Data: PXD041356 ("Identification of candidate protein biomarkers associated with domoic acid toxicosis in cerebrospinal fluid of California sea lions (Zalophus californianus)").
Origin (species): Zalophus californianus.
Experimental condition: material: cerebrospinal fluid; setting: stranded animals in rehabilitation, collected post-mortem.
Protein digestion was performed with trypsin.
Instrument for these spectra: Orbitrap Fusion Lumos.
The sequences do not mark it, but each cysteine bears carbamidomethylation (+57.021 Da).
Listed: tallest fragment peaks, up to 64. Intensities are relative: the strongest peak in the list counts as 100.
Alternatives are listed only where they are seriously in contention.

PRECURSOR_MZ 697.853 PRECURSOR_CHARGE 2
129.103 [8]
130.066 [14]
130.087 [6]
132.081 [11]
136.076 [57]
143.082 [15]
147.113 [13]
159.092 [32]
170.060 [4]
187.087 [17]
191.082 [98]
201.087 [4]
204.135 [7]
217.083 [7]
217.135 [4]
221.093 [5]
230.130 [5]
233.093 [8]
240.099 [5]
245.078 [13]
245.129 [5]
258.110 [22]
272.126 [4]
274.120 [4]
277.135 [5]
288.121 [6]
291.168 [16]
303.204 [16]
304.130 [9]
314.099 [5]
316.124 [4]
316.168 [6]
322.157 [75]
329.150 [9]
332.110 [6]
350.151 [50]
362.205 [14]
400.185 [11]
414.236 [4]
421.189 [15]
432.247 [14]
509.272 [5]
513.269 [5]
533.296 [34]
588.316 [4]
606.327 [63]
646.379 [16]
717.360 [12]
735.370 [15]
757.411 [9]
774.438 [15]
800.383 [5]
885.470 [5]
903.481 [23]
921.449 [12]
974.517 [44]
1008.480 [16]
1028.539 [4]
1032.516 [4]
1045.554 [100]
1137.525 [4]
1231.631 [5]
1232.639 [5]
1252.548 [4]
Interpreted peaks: y1+ = 147.113; y3+ = 303.204; y4+ = 432.247; y5+ = 533.296; y6+ = 646.379; y7+ = 774.438; y8+ = 903.481; y9+ = 974.517; y10+ = 1045.554; y11+ = 1231.631; b2+ = 350.151; b3+ = 421.189; y1-H2O+ = 129.103; y1-NH3+ = 130.087; y4-H2O+ = 414.236; y7-NH3+ = 757.411; y8-H2O+ = 885.470; a2+ = 322.157; int. AE = 201.087; int. AAE = 272.126; int. TEG = 288.121; int. AAEQ = 400.185; imm(Y) = 136.076; imm(W) = 159.092; y11+ iso1 = 1232.639
Ranking:
* YWAAEQITEGVK: high, 99%
PTMs: none | Monoisotopic mass: 1393.6878 Da | Cleavages seen: 10 of 11 | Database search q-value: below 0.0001 | Protein: Secernin-1 (SCRN1, A0A6J2BKY7) | Organism: Zalophus californianus | Stretches of unproven order: G10-V11
Probably co-isolated: AADESWEPFASGK (2+, m/z 697.82): b2+ = 143.082; y2+ = 204.135; b3+ = 258.110; y3+ = 291.168; y4+ = 362.205; y5+ = 509.272; y6+ = 606.327; y7+ = 735.370; y8+ = 921.449; y9+ = 1008.480; y10+ = 1137.525; y11+ = 1252.548